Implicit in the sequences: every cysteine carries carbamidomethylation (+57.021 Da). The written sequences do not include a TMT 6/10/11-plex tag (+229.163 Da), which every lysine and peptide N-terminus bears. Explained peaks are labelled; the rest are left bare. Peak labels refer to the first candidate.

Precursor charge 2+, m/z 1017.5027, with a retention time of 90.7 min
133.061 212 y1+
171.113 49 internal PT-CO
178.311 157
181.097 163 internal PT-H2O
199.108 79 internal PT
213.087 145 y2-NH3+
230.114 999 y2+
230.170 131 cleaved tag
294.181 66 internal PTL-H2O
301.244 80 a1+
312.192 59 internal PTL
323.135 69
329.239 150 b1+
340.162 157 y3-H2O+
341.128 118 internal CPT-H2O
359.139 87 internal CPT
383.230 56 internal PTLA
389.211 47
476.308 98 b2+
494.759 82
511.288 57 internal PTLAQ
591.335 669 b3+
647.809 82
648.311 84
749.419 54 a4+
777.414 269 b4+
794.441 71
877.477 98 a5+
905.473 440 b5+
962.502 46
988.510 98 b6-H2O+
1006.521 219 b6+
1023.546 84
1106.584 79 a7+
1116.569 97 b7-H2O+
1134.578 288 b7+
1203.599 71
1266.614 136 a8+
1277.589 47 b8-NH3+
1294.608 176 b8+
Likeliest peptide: VFDWQTQCPTLAQPN
Estimated probability: 99%
Chemical formula: C88[13C]4H137N22[15N]O27S | Error: +1.4 ppm | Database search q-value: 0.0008 | Precursor neutral mass: 2032.991 Da | Cleavage: one end was not made by the enzyme | Order taken from the database: P9-Q13

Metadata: Organism of origin: Arabidopsis thaliana. Recorded for this sample: strain: Col-4; material: seedlings; genotype: wild type; medium: half-strength Murashige and Skoog, 1% sucrose, agar; fraction: 5. The peptides come from proteins digested with trypsin. Instrument and fragmentation method: Orbitrap Fusion Lumos, HCD.